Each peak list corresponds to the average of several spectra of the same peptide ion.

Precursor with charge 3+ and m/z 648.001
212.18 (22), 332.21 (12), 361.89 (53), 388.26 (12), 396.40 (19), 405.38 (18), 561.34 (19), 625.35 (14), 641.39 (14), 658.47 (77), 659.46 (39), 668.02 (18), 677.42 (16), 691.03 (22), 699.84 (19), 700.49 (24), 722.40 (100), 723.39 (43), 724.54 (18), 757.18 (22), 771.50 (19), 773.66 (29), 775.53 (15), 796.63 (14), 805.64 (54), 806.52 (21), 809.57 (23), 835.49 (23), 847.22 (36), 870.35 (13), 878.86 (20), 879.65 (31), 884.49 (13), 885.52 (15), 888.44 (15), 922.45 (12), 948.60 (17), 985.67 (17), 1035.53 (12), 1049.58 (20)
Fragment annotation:
625.35  y5
722.40  y6
361.89  y6^2+
835.49  y7
948.60  y8
1049.58  y9
396.40  y10^3+
699.84  y12^2+
805.64  y14^2+
879.65  y15^2+
332.21  b3
641.39  b6
884.49  b16^2+
691.03  y12-H2O^2+
723.39  y6 M+1
Putative peptide: AIFPN[Deamidated]PDHTLLPGM[Oxidation]FVR (0.99)
Mods: deamidation on N5 and oxidation on M14; Elemental formula: C90H136N22O24S; Theoretical neutral mass: 1940.9819 Da; Matched intensity: 45%; Backbone bonds with an ion: 11 of 16; Source protein: Multidrug efflux pump subunit AcrA (acrA, P0AE06); Stretches of unproven order: A1-I2, P4-N5, G13-V16

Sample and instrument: Taxon: Escherichia coli. Acquired with HCD fragmentation. Low-resolution MS/MS; allow 0.5 m/z on fragment masses.